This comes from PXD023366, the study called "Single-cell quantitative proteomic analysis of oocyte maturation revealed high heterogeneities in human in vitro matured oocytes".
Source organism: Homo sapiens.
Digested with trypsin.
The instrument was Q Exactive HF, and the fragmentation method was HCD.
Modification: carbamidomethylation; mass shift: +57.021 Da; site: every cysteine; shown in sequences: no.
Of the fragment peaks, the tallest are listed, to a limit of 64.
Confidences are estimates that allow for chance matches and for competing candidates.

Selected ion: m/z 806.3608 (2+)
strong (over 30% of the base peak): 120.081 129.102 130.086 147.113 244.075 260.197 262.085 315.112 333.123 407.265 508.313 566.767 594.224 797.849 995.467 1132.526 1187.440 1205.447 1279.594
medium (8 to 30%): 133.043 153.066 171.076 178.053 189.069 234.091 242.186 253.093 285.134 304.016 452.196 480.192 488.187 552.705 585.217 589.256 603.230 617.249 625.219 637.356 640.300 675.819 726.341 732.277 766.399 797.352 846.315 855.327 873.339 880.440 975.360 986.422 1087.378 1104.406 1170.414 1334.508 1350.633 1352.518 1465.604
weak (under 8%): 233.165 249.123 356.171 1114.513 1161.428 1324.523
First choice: CTAFHDNEETFLK
Probability: 0.99
PTMs: only the fixed ones
Formula: C70H102N18O24S
Monoisotopic mass: 1610.7035 Da
Backbone bonds with an ion: 12 of 12
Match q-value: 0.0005
From protein: Albumin (ALB, P02768)
Location: 148-160
Neutral mass: 1610.707 Da
Termini: one end was not made by the enzyme
Residues the ladder does not order: none
Labelled peaks: 147.113 [y_1+]; 260.197 [y_2+]; 407.265 [y_3+]; 508.313 [y_4+]; 637.356 [y_5+]; 766.399 [y_6+]; 880.440 [y_7+]; 995.467 [y_8+]; 1132.526 [y_9+]; 566.767 [y_9++]; 1279.594 [y_10+]; 640.300 [y_10++]; 1350.633 [y_11+]; 675.819 [y_11++]; 726.341 [y_12++]; 262.085 [b_2+]; 333.123 [b_3+]; 480.192 [b_4+]; 617.249 [b_5+]; 732.277 [b_6+]; 846.315 [b_7+]; 975.360 [b_8+]; 488.187 [b_8++]; 1104.406 [b_9+]; 552.705 [b_9++]; 1205.447 [b_10+]; 603.230 [b_10++]; 1352.518 [b_11+]; 1465.604 [b_12+]; 129.102 [y_1-H2O+]; 130.086 [y_1-NH3+]; 242.186 [y_2-H2O+]; 1114.513 [y_9-H2O+]; 244.075 [b_2-H2O+]; 315.112 [b_3-H2O+]; 1087.378 [b_9-NH3+]; 1187.440 [b_10-H2O+]; 594.224 [b_10-H2O++]; 1334.508 [b_11-H2O+]; 133.043 [a_1+]; 234.091 [a_2+]; 452.196 [a_4+]; 589.256 [a_5+]; 1324.523 [a_11+]; 797.352 [prec-H2O++]; 797.849 [prec-NH3++]; 249.123 [int. TF]; 253.093 [int. HD]; 285.134 [int. FH]; 356.171 [int. AFH]; 120.081 [imm F]